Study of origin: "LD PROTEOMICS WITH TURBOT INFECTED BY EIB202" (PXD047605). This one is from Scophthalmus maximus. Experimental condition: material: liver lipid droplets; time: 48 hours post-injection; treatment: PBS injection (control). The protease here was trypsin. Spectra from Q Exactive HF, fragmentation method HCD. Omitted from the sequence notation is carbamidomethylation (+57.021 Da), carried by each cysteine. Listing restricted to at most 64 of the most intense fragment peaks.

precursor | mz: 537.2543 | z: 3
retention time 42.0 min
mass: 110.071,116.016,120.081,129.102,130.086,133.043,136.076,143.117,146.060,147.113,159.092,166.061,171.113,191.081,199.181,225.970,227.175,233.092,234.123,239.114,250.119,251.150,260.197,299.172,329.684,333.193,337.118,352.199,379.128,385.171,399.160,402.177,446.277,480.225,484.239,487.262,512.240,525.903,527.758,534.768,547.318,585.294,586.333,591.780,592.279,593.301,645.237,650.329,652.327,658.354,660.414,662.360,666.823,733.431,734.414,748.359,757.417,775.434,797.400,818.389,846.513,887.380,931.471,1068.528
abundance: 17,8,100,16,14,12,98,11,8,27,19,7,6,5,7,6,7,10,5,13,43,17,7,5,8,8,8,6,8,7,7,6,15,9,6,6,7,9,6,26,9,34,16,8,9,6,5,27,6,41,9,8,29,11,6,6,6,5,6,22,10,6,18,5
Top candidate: NYYTHLCPDWLK
Match confidence: 99%
Formula: C75H104N18O20S
Explained intensity: 55%
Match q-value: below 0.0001
Observed mass: 1608.741 Da
Fragment assignments:
H immonium: 110.071
y(1)-H2O: 129.102
y(1)-NH3: 130.086
C(cam) immonium: 133.043
Y immonium: 136.076
y(1): 147.113
W immonium: 159.092
internal TH: 239.114
a(2): 250.119
internal HL: 251.150
y(2): 260.197
y(5)++: 329.684
internal THL: 352.199
internal YTH: 402.177
y(3): 446.277
y(8)++: 534.768
y(9)++: 585.294
y(5): 658.354
y(10)++: 666.823
y(11)++: 748.359
y(6): 818.389
y(7): 931.471
y(8): 1068.528